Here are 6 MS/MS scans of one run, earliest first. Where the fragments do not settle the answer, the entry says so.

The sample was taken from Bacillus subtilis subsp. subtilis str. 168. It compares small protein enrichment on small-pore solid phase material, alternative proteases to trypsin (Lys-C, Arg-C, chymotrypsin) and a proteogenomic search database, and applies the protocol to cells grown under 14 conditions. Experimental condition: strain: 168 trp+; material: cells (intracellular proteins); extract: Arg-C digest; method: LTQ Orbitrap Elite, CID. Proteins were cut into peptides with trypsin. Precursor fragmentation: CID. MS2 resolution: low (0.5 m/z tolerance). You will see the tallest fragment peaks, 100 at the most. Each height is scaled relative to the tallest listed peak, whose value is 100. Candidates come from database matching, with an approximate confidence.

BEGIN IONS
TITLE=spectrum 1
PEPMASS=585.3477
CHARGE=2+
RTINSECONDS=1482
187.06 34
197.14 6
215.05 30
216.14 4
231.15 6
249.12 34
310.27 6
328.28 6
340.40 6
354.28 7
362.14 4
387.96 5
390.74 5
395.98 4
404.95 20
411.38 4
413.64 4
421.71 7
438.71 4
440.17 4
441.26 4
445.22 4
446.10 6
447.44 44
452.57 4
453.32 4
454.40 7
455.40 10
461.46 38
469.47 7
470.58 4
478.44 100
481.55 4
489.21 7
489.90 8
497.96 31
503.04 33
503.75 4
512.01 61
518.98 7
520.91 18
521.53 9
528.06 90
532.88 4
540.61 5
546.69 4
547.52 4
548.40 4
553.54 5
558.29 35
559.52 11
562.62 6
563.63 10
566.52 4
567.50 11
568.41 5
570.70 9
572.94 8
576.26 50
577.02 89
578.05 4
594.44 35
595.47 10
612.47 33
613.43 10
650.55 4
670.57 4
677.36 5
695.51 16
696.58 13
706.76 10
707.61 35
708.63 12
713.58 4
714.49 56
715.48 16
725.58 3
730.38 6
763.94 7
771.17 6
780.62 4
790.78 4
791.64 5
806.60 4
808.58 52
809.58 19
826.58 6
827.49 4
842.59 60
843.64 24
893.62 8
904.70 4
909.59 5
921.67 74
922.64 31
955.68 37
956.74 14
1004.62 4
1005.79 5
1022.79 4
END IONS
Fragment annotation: 249.12: y2 +TE; 558.29: y5 +PVI; 714.49: y6 +R; 842.59: y7 +K; 955.68: y8 +L; 478.44: y8 2+; 528.06: y9 2+ +V; 215.05: b2 +DV; 328.28: b3 +L; 612.47: b5 +KR; 808.58: b7 +PV; 404.95: b7 2+; 921.67: b8 +I; 1022.79: b9 +T; 512.01: b9 2+; 231.15: y2-H2O; 197.14: b2-H2O; 310.27: b3-H2O; 594.44: b5-H2O; 791.64: b7-NH3; 904.70: b8-NH3; 1004.62: b9-H2O; 187.06: a2; 780.62: a7; 893.62: a8; 461.46: y4 or b8 2+; 576.26: precursor-H2O 2+; 613.43: b5 isotope; 715.48: y6 isotope; 809.58: b7 isotope; 843.64: y7 isotope; 922.64: b8 isotope; 956.74: y8 isotope
Shortlist:
1. DVLKRPVITE 99%

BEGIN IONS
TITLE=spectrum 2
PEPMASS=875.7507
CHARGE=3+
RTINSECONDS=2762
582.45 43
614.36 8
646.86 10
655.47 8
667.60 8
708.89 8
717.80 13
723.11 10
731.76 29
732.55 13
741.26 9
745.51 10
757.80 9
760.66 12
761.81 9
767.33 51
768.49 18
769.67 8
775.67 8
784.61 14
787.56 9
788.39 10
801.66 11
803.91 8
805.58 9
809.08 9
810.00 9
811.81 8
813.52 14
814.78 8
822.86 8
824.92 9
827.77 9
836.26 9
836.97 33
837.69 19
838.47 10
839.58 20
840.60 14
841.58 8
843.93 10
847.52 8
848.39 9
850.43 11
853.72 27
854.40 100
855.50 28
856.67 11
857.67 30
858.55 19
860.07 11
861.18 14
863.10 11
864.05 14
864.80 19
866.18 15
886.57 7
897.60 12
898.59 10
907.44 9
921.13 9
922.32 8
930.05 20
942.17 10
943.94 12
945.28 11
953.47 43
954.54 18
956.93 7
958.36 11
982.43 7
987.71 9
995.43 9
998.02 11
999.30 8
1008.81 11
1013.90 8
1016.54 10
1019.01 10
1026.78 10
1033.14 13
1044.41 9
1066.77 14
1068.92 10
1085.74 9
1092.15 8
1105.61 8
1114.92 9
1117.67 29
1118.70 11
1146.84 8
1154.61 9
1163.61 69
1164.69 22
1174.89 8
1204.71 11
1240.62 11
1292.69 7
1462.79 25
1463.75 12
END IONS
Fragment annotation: 767.33: y7; 854.40: y8 +S; 953.47: y9 +V; 1163.61: y11 +PL; 582.45: y11 2+; 1292.69: y12 +E; 646.86: y12 2+; 614.36: b6; 897.60: b9 +GIL; 1117.67: b11 +GY; 667.60: b13 2+ +SE; 1462.79: b14 +E; 886.57: b17 2+ +PLV; 930.05: b18 2+ +S; 1154.61: b22 2+; 768.49: y7 isotope; 855.50: y8 isotope; 1118.70: b11 isotope; 1164.69: y11 isotope; 1463.75: b14 isotope
Shortlist:
1. AEGDLKGILGYSEEPLVSGDYNGNK 99%

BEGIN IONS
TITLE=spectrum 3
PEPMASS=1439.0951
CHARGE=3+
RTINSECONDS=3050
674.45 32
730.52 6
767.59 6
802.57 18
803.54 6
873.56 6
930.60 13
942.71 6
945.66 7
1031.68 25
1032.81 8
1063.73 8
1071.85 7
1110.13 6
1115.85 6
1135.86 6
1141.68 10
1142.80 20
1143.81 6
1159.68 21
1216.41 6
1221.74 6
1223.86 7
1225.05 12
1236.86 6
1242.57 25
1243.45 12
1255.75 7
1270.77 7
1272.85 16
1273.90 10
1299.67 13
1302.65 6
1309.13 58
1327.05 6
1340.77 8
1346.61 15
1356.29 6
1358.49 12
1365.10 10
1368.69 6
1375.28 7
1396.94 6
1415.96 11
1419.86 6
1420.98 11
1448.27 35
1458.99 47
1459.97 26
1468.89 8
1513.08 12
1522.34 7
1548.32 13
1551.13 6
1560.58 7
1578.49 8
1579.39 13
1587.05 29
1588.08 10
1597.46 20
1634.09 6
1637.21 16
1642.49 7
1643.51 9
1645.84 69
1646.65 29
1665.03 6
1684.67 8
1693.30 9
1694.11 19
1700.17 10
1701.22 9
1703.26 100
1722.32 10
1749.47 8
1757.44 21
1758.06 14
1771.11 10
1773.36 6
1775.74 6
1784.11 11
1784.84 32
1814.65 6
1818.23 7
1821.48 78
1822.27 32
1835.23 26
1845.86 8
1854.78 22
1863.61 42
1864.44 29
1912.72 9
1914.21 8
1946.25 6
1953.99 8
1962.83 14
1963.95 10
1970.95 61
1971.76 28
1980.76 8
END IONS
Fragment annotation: -
Shortlist: none found

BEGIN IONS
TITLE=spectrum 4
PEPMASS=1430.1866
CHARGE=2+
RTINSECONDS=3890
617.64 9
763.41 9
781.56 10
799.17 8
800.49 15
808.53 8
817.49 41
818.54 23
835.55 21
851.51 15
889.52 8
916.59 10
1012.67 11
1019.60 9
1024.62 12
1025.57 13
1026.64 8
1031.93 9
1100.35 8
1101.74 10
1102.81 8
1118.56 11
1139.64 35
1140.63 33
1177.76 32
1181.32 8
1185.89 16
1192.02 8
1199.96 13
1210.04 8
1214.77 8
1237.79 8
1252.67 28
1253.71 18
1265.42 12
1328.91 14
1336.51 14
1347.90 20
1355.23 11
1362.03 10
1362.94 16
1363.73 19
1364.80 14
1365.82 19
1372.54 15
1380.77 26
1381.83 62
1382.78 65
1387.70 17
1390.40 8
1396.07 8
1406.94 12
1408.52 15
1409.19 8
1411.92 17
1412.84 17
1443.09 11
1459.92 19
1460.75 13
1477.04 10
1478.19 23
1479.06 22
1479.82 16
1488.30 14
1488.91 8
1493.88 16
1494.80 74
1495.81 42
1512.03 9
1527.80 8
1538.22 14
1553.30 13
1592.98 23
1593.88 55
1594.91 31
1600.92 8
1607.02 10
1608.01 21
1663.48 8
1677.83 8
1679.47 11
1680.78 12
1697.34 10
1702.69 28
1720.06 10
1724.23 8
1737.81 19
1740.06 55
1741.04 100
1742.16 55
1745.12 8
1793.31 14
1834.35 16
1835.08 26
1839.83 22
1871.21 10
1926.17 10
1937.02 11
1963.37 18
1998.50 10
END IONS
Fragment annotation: 781.56: y6; 1024.62: y8 +QD; 1139.64: y9 +D; 1252.67: y10 +L; 1381.83: y11 +Q[Deamidated]; 1494.80: y12 +I; 1593.88: y13 +V; 1741.04: y14 +F; 1012.67: y17 2+ +PSV; 835.55: b8; 1019.60: b10 +PS; 1118.56: b11 +V; 1607.02: b15; 1720.06: b16 +L; 1835.08: b17 +D; 763.41: y6-H2O; 1363.73: y11-H2O; 817.49: b8-H2O; 1459.92: b14-H2O; 1237.79: a12; 818.54: b8-H2O isotope; 1253.71: y10 isotope; 1382.78: y11 isotope; 1460.75: b14-H2O isotope; 1495.81: y12 isotope; 1594.91: y13 isotope; 1742.16: y14 isotope
Shortlist:
1. SGILAETYPSVFVIQ[Deamidated]LDQDENSFER via the M+1 peak 90%

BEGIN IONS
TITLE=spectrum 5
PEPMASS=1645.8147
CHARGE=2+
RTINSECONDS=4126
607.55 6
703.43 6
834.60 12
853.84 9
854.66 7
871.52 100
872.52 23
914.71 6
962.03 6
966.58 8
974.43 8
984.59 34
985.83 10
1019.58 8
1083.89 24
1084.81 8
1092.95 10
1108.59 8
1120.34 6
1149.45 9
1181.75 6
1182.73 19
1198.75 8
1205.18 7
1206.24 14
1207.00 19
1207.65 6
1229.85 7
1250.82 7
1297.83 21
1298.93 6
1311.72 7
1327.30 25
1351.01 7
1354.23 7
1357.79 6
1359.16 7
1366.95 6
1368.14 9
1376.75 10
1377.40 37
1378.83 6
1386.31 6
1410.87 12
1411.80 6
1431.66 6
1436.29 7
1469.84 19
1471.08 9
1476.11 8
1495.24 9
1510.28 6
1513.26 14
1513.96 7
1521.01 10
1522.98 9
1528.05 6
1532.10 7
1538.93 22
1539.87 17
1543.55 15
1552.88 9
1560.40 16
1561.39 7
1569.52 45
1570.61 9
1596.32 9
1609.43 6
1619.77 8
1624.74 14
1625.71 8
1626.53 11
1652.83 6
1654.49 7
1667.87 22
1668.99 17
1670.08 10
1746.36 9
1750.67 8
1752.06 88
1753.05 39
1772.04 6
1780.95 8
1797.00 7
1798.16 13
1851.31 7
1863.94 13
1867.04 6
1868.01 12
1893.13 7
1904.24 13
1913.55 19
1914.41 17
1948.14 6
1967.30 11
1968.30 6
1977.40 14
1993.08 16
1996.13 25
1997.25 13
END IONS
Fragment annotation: 703.43: y6; 871.52: y8 +PA; 984.59: y9 +I; 1182.73: y11 +VV; 1297.83: y12 +D; 1410.87: y13 +I; 1539.87: y14 +E; 1752.06: y16 +PD; 1867.04: y17 +D; 1532.10: y28 2+; 834.60: b8; 1538.93: b14; 1993.08: b18; 966.58: y9-H2O; 1521.01: b14-H2O; 1522.98: y28-H2O 2+ or y14-NH3; 872.52: y8 isotope; 1298.93: y12 isotope; 1411.80: y13 isotope; 1753.05: y16 isotope
Shortlist:
1. LNIPIIGIVDTNC[Carbamidomethyl]DPDEIDVVIPANDDAIR via the M+1 peak 90%

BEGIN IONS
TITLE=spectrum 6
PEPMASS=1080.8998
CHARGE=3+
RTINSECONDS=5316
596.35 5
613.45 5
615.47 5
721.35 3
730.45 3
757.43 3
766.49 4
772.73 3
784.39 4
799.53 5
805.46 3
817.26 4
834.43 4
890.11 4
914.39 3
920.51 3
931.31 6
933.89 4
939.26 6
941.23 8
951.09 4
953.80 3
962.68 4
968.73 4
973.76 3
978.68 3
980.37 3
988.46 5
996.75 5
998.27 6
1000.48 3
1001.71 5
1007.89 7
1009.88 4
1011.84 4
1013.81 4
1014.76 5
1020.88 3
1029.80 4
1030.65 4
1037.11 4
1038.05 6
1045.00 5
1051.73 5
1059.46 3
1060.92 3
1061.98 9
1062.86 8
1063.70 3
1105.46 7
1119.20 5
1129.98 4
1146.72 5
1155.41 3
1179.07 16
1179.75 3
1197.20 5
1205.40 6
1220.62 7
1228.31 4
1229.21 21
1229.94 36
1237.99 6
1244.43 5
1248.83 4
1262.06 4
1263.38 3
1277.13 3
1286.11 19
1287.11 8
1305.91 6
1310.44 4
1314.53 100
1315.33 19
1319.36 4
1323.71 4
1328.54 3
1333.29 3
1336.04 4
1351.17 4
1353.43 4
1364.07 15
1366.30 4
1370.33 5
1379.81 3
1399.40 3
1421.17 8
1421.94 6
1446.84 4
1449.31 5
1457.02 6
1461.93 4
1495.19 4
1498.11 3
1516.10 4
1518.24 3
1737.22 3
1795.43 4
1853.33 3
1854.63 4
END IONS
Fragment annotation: 890.11: y17 2+; 1061.98: y20 2+ +EIT; 1179.07: y22 2+ +FS; 1229.21: y23 2+ +T; 1286.11: y24 2+ +I; 1314.53: y25 2+ +G; 1364.07: y26 2+ +V; 1421.17: y27 2+ +N[Deamidated]; 784.39: b8
Shortlist:
1. AEQAN[Deamidated]VGITFSEITLAESGTVVLFSSKDIGR 50%
2. AEQANVGITFSEITLAESGTVVLFSSKDIGR via the M+1 peak 35%
3. none of these 15%